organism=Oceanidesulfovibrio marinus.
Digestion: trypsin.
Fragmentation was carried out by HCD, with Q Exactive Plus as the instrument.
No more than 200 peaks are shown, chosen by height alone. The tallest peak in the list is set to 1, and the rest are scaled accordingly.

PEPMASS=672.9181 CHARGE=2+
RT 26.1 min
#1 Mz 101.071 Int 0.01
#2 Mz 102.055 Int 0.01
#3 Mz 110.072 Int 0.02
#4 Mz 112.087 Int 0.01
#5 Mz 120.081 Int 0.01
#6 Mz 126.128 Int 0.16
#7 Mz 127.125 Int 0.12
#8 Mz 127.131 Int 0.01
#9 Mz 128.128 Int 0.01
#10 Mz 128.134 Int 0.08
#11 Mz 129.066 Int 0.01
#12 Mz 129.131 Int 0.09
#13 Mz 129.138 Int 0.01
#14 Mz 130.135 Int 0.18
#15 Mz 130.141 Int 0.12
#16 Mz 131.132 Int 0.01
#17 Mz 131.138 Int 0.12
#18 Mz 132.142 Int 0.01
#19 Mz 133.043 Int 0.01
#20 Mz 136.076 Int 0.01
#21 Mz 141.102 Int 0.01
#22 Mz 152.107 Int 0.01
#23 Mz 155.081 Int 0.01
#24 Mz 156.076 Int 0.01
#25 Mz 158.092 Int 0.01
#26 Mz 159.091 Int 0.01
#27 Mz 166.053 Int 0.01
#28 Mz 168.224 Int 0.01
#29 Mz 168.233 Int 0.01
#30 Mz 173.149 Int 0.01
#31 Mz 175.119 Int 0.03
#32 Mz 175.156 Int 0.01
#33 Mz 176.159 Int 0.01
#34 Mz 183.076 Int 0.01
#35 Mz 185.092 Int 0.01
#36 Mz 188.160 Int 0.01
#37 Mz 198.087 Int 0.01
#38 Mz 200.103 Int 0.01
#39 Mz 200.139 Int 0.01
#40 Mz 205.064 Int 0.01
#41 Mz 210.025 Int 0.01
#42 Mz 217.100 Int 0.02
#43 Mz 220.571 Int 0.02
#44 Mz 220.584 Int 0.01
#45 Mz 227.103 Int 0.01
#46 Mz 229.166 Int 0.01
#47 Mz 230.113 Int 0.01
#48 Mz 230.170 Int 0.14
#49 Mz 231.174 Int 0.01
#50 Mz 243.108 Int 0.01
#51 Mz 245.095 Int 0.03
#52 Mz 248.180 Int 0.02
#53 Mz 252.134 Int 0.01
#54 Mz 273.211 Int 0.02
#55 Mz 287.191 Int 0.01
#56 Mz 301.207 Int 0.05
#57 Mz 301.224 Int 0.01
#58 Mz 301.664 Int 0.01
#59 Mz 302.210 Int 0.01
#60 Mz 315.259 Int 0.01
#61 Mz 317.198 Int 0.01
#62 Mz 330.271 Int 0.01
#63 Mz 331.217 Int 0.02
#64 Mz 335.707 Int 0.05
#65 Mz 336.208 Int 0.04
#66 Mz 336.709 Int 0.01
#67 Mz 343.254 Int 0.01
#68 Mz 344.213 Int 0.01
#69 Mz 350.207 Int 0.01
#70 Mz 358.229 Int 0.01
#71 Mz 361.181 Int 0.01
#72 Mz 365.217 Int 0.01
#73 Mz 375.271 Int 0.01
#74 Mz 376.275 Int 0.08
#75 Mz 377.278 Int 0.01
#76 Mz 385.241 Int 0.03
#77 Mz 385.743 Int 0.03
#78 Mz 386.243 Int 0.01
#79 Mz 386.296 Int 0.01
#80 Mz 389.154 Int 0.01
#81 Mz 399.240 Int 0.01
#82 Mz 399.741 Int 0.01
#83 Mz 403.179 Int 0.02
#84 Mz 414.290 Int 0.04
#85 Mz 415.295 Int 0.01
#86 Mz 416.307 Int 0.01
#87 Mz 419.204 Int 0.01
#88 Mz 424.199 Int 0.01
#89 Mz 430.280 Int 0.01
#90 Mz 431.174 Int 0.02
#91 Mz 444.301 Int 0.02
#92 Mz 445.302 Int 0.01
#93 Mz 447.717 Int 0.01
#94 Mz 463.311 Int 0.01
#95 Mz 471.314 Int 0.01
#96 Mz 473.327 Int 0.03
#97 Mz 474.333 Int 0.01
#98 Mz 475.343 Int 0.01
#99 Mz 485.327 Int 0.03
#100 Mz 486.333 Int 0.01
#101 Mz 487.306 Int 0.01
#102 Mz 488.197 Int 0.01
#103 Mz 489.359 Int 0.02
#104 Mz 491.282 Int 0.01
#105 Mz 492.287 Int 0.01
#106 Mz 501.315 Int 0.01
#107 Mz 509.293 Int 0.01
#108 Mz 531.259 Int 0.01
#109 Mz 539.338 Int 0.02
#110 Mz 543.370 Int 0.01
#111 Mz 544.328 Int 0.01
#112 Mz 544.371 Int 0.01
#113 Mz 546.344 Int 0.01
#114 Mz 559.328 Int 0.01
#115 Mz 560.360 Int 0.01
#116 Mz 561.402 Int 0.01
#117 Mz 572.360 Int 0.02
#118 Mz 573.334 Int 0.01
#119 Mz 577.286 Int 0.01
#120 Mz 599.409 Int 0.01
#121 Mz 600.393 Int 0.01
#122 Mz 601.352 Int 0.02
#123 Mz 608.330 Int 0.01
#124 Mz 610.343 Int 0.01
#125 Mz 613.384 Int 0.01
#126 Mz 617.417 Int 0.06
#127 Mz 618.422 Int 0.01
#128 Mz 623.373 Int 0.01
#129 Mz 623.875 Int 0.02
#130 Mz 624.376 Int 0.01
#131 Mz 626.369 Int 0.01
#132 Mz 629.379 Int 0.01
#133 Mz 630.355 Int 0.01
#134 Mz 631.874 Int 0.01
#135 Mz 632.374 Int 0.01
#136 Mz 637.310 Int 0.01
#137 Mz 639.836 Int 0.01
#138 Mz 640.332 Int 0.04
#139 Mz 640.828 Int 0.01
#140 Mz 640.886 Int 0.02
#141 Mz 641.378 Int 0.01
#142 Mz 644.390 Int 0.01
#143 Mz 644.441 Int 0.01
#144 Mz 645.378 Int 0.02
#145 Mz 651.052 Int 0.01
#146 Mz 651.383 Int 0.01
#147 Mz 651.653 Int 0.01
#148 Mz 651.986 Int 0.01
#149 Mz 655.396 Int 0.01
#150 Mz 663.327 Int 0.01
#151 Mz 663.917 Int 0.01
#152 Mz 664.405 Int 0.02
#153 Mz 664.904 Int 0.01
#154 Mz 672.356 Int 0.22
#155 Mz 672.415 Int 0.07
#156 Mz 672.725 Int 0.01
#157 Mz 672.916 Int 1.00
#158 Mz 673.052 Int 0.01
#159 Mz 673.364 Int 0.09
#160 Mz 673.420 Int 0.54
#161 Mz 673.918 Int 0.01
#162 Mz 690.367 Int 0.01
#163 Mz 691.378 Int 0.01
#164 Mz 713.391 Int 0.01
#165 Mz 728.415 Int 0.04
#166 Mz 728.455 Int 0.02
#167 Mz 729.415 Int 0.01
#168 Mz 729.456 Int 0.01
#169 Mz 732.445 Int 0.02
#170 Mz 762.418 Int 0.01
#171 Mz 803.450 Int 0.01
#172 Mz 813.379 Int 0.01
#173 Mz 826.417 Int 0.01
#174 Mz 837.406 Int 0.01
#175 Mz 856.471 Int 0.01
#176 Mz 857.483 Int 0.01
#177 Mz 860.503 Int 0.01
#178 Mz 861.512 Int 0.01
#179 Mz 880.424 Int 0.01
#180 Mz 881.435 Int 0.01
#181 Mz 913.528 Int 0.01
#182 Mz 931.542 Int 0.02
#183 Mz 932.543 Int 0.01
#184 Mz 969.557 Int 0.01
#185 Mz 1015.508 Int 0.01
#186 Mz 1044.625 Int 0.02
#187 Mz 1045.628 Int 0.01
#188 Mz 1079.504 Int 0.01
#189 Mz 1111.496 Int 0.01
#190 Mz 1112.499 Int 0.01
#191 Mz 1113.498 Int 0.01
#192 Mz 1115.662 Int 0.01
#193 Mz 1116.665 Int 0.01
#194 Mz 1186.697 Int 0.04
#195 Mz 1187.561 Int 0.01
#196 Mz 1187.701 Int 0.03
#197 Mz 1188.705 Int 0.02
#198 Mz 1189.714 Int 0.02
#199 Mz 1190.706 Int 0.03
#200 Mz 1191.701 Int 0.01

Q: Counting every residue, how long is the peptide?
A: Residue count: 8.

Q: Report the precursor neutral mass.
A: The calculation (m/z − 1.00728) × 2 returns 1343.822 Da.

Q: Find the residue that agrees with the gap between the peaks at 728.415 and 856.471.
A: The step is 128.056; glutamine (Q) has residue mass 128.059 and matches it.

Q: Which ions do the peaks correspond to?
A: 376.28: y(1) +K(tmt) | 489.36: y(2) +L | 617.42: y(3) +Q | 732.45: y(4) +D | 860.50: y(5) +Q | 931.54: y(6) +A | 1044.63: y(7) +L | 301.21: b(1) +(tmt)-A | 414.29: b(2) +L | 485.33: b(3) +A | 613.38: b(4) +Q | 728.42: b(5) +D | 856.47: b(6) +Q | 969.56: b(7) +L | 599.41: y(3)-H2O | 600.39: y(3)-NH3 | 913.53: y(6)-H2O | 273.21: a(1) | 386.30: a(2) | 664.41: prec-NH3^2 | 672.92: prec^2 | 101.07: immonium Q | 230.17: tag ion | 126.13: tag reporter | 127.13: tag reporter | 127.13: tag reporter | 128.13: tag reporter | 128.13: tag reporter | 129.13: tag reporter | 129.14: tag reporter | 130.14: tag reporter | 130.14: tag reporter | 131.13: tag reporter | 131.14: tag reporter | 132.14: tag reporter isotope | 231.17: tag ion isotope | 302.21: b(1) isotope | 377.28: y(1) isotope | 415.30: b(2) isotope | 486.33: b(3) isotope | 618.42: y(3) isotope | 664.90: prec-NH3^2 isotope | 673.42: prec^2 isotope | 673.92: prec^2 2nd isotope | 729.42: b(5) isotope | 861.51: y(5) isotope | 932.54: y(6) isotope | 1045.63: y(7) isotope

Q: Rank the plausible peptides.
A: (tmt)-ALAQDQLK(tmt) (high)

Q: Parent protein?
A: DEAD/DEAH box helicase (E8L03_14150, A0ABX6NMK5), residues 127 to 134 (not unique: other genes encoding it, 1).

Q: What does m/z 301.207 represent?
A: m/z 301.207, ion b(1), the first residue (A), charge 1+.

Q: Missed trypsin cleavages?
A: The peptide contains none.